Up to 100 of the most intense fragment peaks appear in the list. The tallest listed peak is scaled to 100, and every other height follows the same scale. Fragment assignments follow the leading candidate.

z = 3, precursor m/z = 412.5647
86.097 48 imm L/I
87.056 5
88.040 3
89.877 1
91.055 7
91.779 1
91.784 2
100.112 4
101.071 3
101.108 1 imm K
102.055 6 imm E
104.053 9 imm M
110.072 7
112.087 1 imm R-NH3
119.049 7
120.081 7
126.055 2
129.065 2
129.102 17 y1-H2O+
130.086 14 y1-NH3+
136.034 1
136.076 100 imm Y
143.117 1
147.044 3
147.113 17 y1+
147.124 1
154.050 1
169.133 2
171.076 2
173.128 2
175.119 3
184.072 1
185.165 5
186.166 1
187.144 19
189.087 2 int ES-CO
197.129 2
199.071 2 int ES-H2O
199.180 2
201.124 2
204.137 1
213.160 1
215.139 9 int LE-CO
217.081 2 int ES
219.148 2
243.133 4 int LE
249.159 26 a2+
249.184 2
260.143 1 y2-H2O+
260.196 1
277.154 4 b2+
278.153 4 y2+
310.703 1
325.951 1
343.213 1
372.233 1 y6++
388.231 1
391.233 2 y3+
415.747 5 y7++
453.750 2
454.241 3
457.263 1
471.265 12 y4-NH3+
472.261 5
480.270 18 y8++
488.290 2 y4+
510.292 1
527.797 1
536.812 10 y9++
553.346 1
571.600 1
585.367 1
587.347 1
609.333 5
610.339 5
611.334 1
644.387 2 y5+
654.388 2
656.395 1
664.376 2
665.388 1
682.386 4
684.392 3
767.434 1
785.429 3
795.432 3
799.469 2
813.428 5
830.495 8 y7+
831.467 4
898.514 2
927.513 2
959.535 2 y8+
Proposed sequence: YLESVRPLMK (confidence 99%)
Modifications: none | Formula: C56H94N14O15S | Monoisotopic mass: 1234.6744 Da | Mass error: -1.7 ppm | Intensity explained: 65% | Cleavages seen: 9 of 9 | Protein: Carnitine O-palmitoyltransferase 1, liver isoform (Cpt1a, P97742) | Protein positions: 186-195 | Species: Mus musculus | Residues whose order the peaks leave open: none

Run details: The analysed material came from Mus musculus. Enzyme: trypsin. MS2 spectra: HCD, acquired on Q Exactive.